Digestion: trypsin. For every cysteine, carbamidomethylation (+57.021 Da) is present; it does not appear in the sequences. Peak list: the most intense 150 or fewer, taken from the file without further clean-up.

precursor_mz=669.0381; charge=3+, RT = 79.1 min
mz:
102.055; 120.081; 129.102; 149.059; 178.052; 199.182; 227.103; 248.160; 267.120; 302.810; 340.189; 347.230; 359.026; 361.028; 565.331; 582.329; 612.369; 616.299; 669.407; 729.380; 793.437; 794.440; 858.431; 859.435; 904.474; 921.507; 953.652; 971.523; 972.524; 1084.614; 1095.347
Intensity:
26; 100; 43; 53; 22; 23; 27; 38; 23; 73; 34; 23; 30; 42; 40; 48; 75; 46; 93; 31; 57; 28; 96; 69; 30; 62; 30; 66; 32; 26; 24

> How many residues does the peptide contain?
It has 17 residues.

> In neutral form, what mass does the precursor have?
Evaluating 3 × (m/z − 1.00728) gives 2004.092 Da.

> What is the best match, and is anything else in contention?
* NKPEIFELIQEVFAVTK 99%

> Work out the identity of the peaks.
102.055: immonium E
120.081: immonium F
129.102: y1-H2O
227.103: PE internal
248.160: y2
340.189: PEI internal
347.230: y3
565.331: y5
582.329: b5
616.299: PEIFE internal
729.380: b6
793.437: y7
794.440: y7 iso1
858.431: b7
859.435: b7 iso1
904.474: y8-NH3
921.507: y8
971.523: b8
972.524: b8 iso1
1084.614: b9

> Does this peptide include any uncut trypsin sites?
Zero.